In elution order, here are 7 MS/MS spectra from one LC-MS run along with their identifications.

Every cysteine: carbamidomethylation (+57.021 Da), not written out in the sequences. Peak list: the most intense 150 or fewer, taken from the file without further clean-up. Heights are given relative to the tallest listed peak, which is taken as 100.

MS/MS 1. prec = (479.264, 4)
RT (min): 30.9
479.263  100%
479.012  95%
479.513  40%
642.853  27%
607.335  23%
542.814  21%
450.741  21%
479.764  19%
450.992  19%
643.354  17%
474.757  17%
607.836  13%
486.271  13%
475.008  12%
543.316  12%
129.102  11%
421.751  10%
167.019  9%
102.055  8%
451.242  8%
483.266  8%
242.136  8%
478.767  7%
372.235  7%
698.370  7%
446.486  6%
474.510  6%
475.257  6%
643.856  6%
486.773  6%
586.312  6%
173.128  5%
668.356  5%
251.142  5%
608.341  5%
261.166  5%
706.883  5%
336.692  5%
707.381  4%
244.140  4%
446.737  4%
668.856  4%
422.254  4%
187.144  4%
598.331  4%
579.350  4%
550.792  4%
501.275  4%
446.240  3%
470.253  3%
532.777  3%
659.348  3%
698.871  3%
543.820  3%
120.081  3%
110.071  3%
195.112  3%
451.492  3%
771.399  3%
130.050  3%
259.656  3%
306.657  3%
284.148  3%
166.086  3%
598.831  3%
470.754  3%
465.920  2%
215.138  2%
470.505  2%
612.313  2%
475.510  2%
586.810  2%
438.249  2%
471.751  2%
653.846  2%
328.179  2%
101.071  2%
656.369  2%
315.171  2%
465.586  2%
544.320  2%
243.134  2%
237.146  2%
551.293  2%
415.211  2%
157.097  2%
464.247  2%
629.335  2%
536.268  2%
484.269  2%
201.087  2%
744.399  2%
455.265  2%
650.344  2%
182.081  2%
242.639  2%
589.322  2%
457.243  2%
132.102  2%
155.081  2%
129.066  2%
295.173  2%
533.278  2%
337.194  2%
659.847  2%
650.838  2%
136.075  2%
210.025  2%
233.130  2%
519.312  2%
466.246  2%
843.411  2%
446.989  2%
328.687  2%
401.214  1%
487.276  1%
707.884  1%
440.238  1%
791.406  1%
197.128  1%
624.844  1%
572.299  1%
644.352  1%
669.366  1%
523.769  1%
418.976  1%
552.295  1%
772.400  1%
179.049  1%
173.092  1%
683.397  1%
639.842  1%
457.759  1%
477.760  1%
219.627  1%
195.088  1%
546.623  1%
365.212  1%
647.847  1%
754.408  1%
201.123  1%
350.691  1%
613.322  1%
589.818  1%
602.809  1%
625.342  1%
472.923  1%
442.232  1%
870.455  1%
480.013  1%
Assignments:
  479.263 prec++++ isotope
  479.012 prec++++
  479.513 prec++++ 2nd isotope
  642.853 y11++
  607.335 y10++
  542.814 y9++
  479.764 prec++++ 3rd isotope
  643.354 y11++ isotope
  474.757 prec-NH3++++
  607.836 y10++ isotope
  486.271 y8++
  475.008 prec-NH3++++ isotope
  543.316 y9++ isotope
  421.751 y7++
  102.055 immonium E
  483.266 b4-H2O
  242.136 b4-H2O++
  372.235 b3
  698.370 y12-NH3++
  474.510 prec-H2O++++
  475.257 prec-NH3++++ 2nd isotope
  643.856 y11++ 2nd isotope
  486.773 y8++ isotope
  586.312 y15+++
  251.142 b4++
  608.341 y10++ 2nd isotope
  706.883 y12++
  707.381 y12++ isotope
  244.140 b2
  422.254 y7++ isotope
  598.331 y10-H2O++
  501.275 b4
  698.871 y12-NH3++ isotope
  543.820 y9++ 2nd isotope
  771.399 y13++
  306.657 b5-NH3++
  598.831 y10-H2O++ isotope
  612.313 b5-NH3
  475.510 prec-NH3++++ 3rd isotope
  471.751 b8++
  101.071 immonium Q
  315.171 b5++
  544.320 y9++ 3rd isotope
  243.134 y2-NH3
  415.211 b7++
  629.335 b5
  536.268 b9++
  484.269 b4-H2O isotope
  201.087 int AE
  242.639 b4-H2O++ isotope
  457.243 b12+++
  132.102 y1
  487.276 y8++ 2nd isotope
  707.884 y12++ 2nd isotope
  644.352 y11++ 3rd isotope
  173.092 int AE-CO
  683.397 y5-NH3
  350.691 b6++
  442.232 int QAEL
  870.455 y15-NH3++
Sequence: RSKEQAELEAARQRQL as its M+1 isotope (0.99)

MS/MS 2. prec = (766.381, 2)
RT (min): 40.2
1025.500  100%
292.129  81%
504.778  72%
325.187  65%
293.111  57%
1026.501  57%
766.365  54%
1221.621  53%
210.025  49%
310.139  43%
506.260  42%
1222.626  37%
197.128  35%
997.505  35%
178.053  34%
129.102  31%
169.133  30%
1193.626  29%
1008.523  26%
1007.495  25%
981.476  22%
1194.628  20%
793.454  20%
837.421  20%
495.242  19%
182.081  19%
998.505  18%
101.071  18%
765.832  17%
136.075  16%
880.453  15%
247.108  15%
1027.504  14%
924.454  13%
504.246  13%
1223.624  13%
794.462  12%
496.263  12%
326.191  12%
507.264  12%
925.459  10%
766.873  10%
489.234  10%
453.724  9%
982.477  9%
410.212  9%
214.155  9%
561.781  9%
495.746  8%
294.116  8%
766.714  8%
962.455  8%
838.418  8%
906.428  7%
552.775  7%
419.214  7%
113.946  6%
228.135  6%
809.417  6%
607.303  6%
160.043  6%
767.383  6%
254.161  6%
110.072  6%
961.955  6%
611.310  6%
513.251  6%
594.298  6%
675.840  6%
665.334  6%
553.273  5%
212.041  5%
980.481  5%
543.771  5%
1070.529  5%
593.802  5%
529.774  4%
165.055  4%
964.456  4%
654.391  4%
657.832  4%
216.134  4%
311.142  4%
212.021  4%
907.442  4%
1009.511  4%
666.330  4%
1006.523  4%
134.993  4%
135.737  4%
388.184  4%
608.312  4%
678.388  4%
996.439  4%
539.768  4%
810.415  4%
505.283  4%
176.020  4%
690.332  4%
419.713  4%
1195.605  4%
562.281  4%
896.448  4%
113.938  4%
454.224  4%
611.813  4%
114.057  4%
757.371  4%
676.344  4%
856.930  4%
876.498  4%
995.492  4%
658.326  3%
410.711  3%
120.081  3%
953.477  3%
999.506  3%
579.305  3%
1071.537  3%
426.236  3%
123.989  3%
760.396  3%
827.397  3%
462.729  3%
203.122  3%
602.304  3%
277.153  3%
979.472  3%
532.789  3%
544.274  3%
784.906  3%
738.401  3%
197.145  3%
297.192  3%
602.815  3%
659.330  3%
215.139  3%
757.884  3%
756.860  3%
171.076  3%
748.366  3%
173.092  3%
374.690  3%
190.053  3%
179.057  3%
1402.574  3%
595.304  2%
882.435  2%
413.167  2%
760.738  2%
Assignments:
  1025.500 b10
  292.129 y2-H2O
  325.187 int PVQ
  293.111 y2-NH3
  1026.501 b10 isotope
  1221.621 b12
  310.139 y2
  506.260 y4
  1222.626 b12 isotope
  997.505 a10
  1193.626 a12
  1007.495 b10-H2O
  1194.628 a12 isotope
  837.421 b8
  182.081 y1
  998.505 a10 isotope
  101.071 immonium Q
  136.075 immonium Y
  1027.504 b10 2nd isotope
  924.454 b9
  504.246 b10-H2O++
  1223.624 b12 2nd isotope
  326.191 int PVQ isotope
  507.264 y4 isotope
  925.459 b9 isotope
  489.234 y4-NH3
  453.724 b9-H2O++
  410.212 b8-H2O++
  561.781 b11++
  294.116 y2-NH3 isotope
  838.418 b8 isotope
  552.775 b11-H2O++
  419.214 b8++
  607.303 y5
  254.161 b2
  611.310 b12++
  513.251 b10++
  594.298 b5
  665.334 b6
  553.273 b11-H2O++ isotope
  311.142 y2 isotope
  608.312 y5 isotope
  419.713 b8++ isotope
  562.281 b11++ isotope
  454.224 b9-H2O++ isotope
  611.813 b12++ isotope
  757.371 prec-NH3++
  410.711 b8-H2O++ isotope
  999.506 a10 2nd isotope
  426.236 int TPVQ
  462.729 b9++
  602.304 b12-H2O++
  748.366 b7-H2O
  374.690 b7-H2O++
  595.304 b5 isotope
Sequence: RPPNEATASTPVQY as its M+1 isotope (0.99)

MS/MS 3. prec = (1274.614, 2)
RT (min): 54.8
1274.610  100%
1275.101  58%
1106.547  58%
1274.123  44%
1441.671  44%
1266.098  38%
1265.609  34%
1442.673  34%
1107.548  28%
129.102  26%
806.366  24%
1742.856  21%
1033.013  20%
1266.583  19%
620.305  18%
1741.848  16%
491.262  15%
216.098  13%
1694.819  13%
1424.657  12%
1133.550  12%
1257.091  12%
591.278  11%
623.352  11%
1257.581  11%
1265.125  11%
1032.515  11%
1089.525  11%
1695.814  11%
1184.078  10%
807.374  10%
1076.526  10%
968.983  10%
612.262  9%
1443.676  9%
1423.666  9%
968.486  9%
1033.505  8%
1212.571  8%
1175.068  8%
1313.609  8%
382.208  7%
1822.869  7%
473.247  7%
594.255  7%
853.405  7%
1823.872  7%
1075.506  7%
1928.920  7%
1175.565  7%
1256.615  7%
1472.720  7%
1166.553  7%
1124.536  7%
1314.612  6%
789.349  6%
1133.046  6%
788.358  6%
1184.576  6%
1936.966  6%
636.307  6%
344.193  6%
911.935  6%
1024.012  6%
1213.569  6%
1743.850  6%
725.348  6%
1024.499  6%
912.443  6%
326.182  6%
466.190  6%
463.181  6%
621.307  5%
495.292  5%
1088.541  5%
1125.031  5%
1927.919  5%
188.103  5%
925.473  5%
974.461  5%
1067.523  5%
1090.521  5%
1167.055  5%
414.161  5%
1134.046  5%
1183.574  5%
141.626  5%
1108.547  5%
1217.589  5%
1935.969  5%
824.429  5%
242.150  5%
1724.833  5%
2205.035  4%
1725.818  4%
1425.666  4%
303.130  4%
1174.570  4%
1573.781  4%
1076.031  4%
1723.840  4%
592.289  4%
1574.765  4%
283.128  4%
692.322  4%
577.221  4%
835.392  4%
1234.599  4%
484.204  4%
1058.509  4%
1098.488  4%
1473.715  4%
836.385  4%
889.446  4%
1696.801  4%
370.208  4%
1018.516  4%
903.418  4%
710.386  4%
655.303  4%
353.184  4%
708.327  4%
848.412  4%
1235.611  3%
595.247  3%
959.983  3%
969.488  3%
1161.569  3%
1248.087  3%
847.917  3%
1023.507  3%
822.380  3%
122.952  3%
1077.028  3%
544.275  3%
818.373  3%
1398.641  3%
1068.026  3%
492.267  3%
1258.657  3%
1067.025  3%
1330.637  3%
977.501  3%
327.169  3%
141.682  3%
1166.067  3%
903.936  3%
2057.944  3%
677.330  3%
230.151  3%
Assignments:
  1106.547 y10
  1441.671 b13
  1265.609 prec-NH3++
  1442.673 b13 isotope
  1107.548 y10 isotope
  806.366 b7
  1742.856 y16 isotope
  1033.013 b19++ isotope
  620.305 b5
  1741.848 y16
  491.262 b4
  216.098 b2
  1694.819 b16
  1424.657 b13-NH3
  1133.550 b21++ isotope
  623.352 int PGVQLQ
  1032.515 b19++
  1089.525 y10-NH3
  1695.814 b16 isotope
  1184.078 b22++ isotope
  807.374 b7 isotope
  1076.526 b20++ isotope
  968.983 b18++ isotope
  612.262 y5
  1443.676 b13 2nd isotope
  1423.666 b13-H2O
  968.486 b18++
  1212.571 b11
  1175.068 b22-NH3++
  1313.609 b12
  382.208 int QPGV
  1822.869 b17
  473.247 b4-H2O
  594.255 y5-H2O
  853.405 y7
  1823.872 b17 isotope
  1075.506 b10
  1928.920 y18 isotope
  1175.565 b22-NH3++ isotope
  1472.720 y13
  1166.553 y21++
  1124.536 b21-NH3++
  1314.612 b12 isotope
  789.349 b7-NH3
  1133.046 b21++
  788.358 b7-H2O
  1184.576 a11
  1936.966 b18 isotope
  636.307 int PATHTQ
  344.193 b3
  911.935 b17++
  1024.012 b19-NH3++
  1213.569 b11 isotope
  1743.850 y16 2nd isotope
  725.348 y6
  912.443 b17++ isotope
  326.182 b3-H2O
  466.190 y4-H2O
  463.181 int FEGE
  621.307 b5 isotope
  495.292 int PGVQL
  1088.541 y10-H2O
  1125.031 b21-NH3++ isotope
  1927.919 y18
  188.103 a2
  974.461 b9
  1067.523 b20-NH3++
  1090.521 y10-NH3 isotope
  1167.055 y21++ isotope
  1134.046 b21++ 2nd isotope
  1183.574 b22++
  1108.547 y10 2nd isotope
  1217.589 y11-NH3
  1935.969 b18
  242.150 int QL
  1724.833 y16-H2O isotope
  1425.666 b13-NH3 isotope
  303.130 int SNT
  1174.570 b22-H2O++
  1573.781 y14
  1076.031 b20++
  1723.840 y16-H2O
  283.128 y2
  835.392 y7-H2O
  1234.599 y11
  484.204 y4
  1473.715 y13 isotope
  836.385 y7-NH3
  370.208 int QLQ
  903.418 b8
  708.327 y6-NH3
  848.412 b16++ isotope
  1235.611 y11 isotope
  959.983 b18-NH3++
  969.488 b18++ 2nd isotope
  847.917 b16++
  1023.507 b19-H2O++
  1077.028 b20++ 2nd isotope
  1068.026 b20-NH3++ isotope
  492.267 b4 isotope
  1067.025 b20-H2O++
  327.169 b3-NH3
  677.330 b6
  230.151 int TK
Sequence: NTKFEGEPATHTQPGVQLQSNTY as its M+1 isotope (0.99)

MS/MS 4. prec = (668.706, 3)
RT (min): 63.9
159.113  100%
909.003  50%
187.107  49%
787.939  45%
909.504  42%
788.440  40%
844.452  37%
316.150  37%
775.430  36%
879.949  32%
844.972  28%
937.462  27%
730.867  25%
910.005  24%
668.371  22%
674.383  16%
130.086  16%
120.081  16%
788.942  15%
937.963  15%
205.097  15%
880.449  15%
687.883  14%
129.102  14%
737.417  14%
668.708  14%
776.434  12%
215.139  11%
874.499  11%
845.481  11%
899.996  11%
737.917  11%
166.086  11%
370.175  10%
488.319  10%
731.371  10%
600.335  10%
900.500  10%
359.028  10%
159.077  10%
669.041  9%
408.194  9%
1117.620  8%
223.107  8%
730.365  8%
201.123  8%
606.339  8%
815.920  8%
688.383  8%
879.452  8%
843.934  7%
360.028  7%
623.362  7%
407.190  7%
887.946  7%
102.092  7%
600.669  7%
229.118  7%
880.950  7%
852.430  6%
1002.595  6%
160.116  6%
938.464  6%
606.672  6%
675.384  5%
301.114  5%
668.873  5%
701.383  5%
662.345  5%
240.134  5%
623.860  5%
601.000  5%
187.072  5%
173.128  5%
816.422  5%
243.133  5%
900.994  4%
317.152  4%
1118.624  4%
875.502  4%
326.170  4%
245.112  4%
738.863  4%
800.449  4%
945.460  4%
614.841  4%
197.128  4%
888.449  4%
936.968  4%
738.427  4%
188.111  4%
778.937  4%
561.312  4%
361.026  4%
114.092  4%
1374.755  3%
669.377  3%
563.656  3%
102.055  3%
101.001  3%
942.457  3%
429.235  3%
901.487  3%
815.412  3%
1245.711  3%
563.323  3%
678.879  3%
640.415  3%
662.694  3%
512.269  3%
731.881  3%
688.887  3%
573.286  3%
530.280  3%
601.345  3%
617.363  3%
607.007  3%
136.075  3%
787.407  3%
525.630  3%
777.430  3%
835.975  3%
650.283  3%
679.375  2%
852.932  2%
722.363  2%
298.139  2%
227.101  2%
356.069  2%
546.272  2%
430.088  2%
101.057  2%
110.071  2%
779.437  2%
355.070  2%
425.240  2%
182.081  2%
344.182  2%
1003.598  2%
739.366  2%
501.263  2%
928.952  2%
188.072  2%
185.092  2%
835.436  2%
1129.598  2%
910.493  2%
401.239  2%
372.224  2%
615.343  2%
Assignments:
  159.113 a2
  909.003 y16++
  187.107 b2
  787.939 y14++
  909.504 y16++ isotope
  788.440 y14++ isotope
  316.150 b3
  775.430 y7
  910.005 y16++ 2nd isotope
  668.371 prec+++
  674.383 y6
  788.942 y14++ 2nd isotope
  687.883 y12++
  737.417 y13++
  668.708 prec+++ isotope
  776.434 y7 isotope
  215.139 int IT
  874.499 y8
  899.996 y16-H2O++
  737.917 y13++ isotope
  488.319 y4
  600.335 y5-NH3
  900.500 y16-H2O++ isotope
  159.077 int TG
  669.041 prec+++ 2nd isotope
  1117.620 y10
  201.123 int TV
  606.339 y16+++
  688.383 y12++ isotope
  623.362 y11++
  229.118 int VE
  1002.595 y9
  160.116 a2 isotope
  606.672 y16+++ isotope
  675.384 y6 isotope
  623.860 y11++ isotope
  187.072 int GE
  173.128 int TV-CO
  243.133 int EI
  900.994 y16-H2O++ 2nd isotope
  317.152 b3 isotope
  1118.624 y10 isotope
  875.502 y8 isotope
  326.170 int EIT-H2O
  614.841 b11++
  197.128 int IT-H2O
  188.111 b2 isotope
  778.937 y14-H2O++
  114.092 y1-H2O
  1374.755 y12
  669.377 prec+++ 3rd isotope
  563.656 y15+++ isotope
  102.055 immonium E
  429.235 b4
  1245.711 y11
  563.323 y15+++
  678.879 y12-H2O++
  662.694 prec-NH3+++
  512.269 b5-H2O
  688.887 y12++ 2nd isotope
  530.280 b5
  617.363 y5
  607.007 y16+++ 2nd isotope
  835.975 y15-NH3++
  679.375 y12-H2O++ isotope
  298.139 b3-H2O
  779.437 y14-H2O++ isotope
  344.182 int EIT
  1003.598 y9 isotope
  501.263 b9++
  401.239 a4
  372.224 int KDK
  615.343 b11++ isotope
Sequence: SVEITVEKDKVTGETRVL as its M+1 isotope (0.99)

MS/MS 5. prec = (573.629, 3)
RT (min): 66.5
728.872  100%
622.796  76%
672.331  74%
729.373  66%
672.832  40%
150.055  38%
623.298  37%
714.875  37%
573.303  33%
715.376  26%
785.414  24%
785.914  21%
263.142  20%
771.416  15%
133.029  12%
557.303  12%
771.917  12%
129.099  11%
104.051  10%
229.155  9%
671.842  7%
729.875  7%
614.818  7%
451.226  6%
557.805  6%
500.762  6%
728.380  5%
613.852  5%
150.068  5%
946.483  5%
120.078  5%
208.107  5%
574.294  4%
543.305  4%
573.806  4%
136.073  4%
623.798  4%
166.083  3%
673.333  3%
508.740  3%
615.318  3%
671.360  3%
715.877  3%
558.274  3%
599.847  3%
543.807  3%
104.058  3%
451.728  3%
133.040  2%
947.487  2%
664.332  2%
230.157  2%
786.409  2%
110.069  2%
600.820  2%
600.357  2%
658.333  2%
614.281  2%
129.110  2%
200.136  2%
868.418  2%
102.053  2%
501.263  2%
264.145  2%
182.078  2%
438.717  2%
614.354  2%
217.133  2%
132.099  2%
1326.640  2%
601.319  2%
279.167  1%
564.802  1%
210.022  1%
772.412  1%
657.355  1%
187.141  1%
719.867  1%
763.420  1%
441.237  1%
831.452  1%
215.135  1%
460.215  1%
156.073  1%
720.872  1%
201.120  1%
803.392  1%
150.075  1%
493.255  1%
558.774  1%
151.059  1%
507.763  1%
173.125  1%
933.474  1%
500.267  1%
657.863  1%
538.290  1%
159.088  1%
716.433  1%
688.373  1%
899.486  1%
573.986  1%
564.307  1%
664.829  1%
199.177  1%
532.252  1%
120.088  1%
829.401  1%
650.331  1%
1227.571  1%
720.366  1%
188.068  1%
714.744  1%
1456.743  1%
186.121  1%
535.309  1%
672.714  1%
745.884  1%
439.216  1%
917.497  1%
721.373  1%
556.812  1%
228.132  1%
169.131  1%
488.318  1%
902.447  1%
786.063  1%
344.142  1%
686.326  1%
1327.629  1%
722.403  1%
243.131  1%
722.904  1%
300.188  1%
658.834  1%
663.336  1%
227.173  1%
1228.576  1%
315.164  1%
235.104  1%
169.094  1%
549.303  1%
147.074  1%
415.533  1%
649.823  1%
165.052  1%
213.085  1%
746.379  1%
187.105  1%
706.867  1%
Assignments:
  728.872 b13++
  622.796 b11++
  672.331 b12++
  729.373 b13++ isotope
  672.832 b12++ isotope
  623.298 b11++ isotope
  785.414 b14++
  785.914 b14++ isotope
  263.142 y2
  104.051 immonium M
  729.875 b13++ 2nd isotope
  623.798 b11++ 2nd isotope
  673.333 b12++ 2nd isotope
  786.409 b14++ 2nd isotope
  614.281 b11-NH3++
  264.145 y2 isotope
  719.867 b13-H2O++
  720.872 b13-H2O++ 2nd isotope
  201.120 a2
  803.392 y14++
  493.255 b8++
  688.373 y12++
  829.401 b7
  720.366 b13-H2O++ isotope
  1456.743 b13
  745.884 y13++
  721.373 b13-H2O++ 3rd isotope
  344.142 b3
  227.173 int II
  746.379 y13++ isotope
Sequence: IDDVRTERGSDVIIM (0.99)

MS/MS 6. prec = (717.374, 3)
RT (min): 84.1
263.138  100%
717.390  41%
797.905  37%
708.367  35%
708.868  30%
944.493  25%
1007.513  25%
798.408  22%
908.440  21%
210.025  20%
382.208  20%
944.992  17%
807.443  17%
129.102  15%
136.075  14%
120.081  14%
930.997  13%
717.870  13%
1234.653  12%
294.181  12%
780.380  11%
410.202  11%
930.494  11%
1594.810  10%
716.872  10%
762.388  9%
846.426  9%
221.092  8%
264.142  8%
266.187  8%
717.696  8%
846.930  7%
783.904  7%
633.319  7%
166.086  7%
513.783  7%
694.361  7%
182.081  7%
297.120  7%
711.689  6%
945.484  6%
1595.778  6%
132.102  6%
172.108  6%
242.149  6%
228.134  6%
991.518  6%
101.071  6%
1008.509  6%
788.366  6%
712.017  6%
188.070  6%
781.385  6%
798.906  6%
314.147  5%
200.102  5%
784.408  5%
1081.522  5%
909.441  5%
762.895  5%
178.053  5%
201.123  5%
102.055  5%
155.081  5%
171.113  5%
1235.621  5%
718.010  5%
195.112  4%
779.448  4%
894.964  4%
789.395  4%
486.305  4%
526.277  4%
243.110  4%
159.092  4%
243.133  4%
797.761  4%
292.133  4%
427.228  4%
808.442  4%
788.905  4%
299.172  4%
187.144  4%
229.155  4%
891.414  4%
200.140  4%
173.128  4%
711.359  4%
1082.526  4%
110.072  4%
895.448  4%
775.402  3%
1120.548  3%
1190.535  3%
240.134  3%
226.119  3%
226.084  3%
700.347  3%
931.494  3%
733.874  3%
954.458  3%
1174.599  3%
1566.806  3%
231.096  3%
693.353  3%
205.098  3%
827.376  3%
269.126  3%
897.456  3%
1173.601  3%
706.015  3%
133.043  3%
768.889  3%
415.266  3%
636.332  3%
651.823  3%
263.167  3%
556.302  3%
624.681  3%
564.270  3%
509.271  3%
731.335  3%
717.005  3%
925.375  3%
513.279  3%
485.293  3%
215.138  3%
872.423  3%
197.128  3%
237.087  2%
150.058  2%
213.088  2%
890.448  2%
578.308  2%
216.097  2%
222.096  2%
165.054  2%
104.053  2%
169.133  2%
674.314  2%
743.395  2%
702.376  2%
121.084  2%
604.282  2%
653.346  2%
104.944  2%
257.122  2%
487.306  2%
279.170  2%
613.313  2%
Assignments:
  263.138 y2
  797.905 b18++
  944.493 b21++
  798.408 b18++ isotope
  944.992 b21++ isotope
  807.443 b9
  120.081 immonium F
  294.181 int PPV
  1594.810 b18
  762.388 b17++
  846.426 b19++
  264.142 y2 isotope
  846.930 b19++ isotope
  166.086 y1
  694.361 b8
  711.689 prec-NH3+++
  991.518 b11
  712.017 prec-NH3+++ isotope
  798.906 b18++ 2nd isotope
  762.895 b17++ isotope
  779.448 a9
  894.964 b20++
  789.395 b18-NH3++
  526.277 b6
  808.442 b9 isotope
  788.905 b18-H2O++
  711.359 prec-H2O+++
  110.072 immonium H
  240.134 int APA
  226.119 int GPA
  733.874 b16++
  1566.806 a18
  556.302 y5
  890.448 y9-H2O
  216.097 int SGA
  121.084 immonium F isotope
  613.313 b14-NH3++
Sequence: SGRGPAPAIPSPGPHSGAPPVPF (0.99)

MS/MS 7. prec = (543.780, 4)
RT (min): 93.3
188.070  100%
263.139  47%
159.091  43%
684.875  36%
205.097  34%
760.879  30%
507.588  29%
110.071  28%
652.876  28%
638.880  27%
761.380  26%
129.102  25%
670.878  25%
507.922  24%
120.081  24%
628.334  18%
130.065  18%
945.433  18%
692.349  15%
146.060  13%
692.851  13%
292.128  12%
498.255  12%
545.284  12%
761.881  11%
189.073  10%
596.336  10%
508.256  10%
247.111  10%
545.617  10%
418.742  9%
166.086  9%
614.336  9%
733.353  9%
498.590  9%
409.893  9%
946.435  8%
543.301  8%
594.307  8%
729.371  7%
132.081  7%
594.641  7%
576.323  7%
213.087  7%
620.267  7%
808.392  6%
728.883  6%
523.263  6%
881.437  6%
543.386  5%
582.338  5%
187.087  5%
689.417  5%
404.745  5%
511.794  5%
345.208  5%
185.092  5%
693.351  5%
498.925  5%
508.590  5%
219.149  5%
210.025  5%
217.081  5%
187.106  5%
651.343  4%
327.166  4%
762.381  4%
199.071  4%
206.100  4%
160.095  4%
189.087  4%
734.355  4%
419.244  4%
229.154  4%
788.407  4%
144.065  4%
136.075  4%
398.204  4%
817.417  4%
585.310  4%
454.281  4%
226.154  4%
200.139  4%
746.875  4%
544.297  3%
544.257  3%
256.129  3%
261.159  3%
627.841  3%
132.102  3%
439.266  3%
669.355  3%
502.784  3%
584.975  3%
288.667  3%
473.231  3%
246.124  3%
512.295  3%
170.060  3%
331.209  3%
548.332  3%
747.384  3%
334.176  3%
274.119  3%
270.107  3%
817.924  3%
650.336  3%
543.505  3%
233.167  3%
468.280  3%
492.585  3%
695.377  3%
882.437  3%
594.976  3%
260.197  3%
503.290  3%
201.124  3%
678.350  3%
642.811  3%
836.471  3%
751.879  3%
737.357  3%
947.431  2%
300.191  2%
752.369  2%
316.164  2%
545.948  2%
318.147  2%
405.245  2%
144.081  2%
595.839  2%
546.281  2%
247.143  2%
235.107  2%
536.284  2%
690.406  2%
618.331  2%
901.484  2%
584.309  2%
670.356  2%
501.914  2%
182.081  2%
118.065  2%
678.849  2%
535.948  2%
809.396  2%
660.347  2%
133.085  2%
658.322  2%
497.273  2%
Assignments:
  159.091 immonium W
  205.097 y1
  760.879 b14++
  507.588 b14+++
  110.071 immonium H
  761.380 b14++ isotope
  507.922 b14+++ isotope
  120.081 immonium F
  945.433 b9
  692.349 b13++
  692.851 b13++ isotope
  292.128 y2
  761.881 b14++ 2nd isotope
  508.256 b14+++ 2nd isotope
  733.353 b7
  946.435 b9 isotope
  594.307 b16+++
  594.641 b16+++ isotope
  576.323 int PKNVH
  620.267 b6
  881.437 b9-CH4SO
  187.087 y1-H2O
  693.351 b13++ 2nd isotope
  508.590 b14+++ 3rd isotope
  217.081 b2
  651.343 y5
  762.381 b14++ 3rd isotope
  199.071 b2-H2O
  206.100 y1 isotope
  160.095 immonium W isotope
  189.087 a2
  734.355 b7 isotope
  788.407 y6
  398.204 b4-H2O
  817.417 b15++
  439.266 int PKNV
  669.355 b7-CH4SO
  473.231 b5
  334.176 int FVS
  274.119 y2-H2O
  270.107 b3-H2O
  817.924 b15++ isotope
  882.437 b9-CH4SO isotope
  594.976 b16+++ 2nd isotope
  642.811 b12++
  751.879 b14-H2O++
  947.431 b9 2nd isotope
  752.369 b14-NH3++
  316.164 int FVS-H2O
  318.147 int GM[+15.9949]L
  670.356 b7-CH4SO isotope
Sequence: DTAKGM[+15.9949]LPDPKNVHIFVSW as its M+1 isotope (0.99)

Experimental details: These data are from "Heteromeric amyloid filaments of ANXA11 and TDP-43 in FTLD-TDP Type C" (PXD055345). In terms of species, the sample is from Homo sapiens. Experimental condition: material: prefrontal cortex, sarkosyl-insoluble filament extract; clinical group: FTLD-TDP type C; extract: sarkosyl-insoluble, chymotrypsin digest; fraction: 2. The peptides come from proteins digested with chymotrypsin. The mass spectrometer used was Q Exactive Plus, with HCD as the fragmentation method.